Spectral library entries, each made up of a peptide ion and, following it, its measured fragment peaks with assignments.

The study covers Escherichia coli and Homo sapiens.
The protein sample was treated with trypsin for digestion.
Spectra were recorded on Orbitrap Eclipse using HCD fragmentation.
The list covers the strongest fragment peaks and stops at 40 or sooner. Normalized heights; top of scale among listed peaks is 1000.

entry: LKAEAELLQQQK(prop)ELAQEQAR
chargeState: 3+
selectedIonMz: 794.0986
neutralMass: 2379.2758
productMz: [129.102, 140.107, 175.118, 200.139, 201.086, 228.134, 257.124, 314.171, 341.218, 374.215, 424.219, 428.214, 489.267, 503.257, 513.304, 541.298, 631.316, 642.346, 683.857, 687.363, 702.353, 755.429, 785.402, 788.056, 815.438, 821.346, 868.514, 906.426, 934.431, 944.480, 996.571, 1047.515, 1124.627, 1128.602, 1141.035, 1252.691, 1256.658, 1269.717, 1274.641, 1384.718]
y: [368, 360, 281, 114, 201, 188, 136, 249, 113, 199, 108, 220, 710, 312, 128, 187, 524, 252, 147, 152, 961, 358, 109, 141, 779, 255, 330, 114, 371, 1000, 249, 447, 128, 588, 134, 187, 260, 219, 119, 118]
ann: [null, null, "y1", "int(KA)", "int(AE)", null, "int(QQ)", "int(K(prop)E)", null, "y3", null, null, null, "y4", "b5", null, "y5", "b6", "y11-18^2+", null, "y6", "b7", null, null, "y7", null, "b8", null, null, "y8", "b9", null, "b10", "y9", null, "b11", "y10", null, null, "y11"]
Match confidence: 90%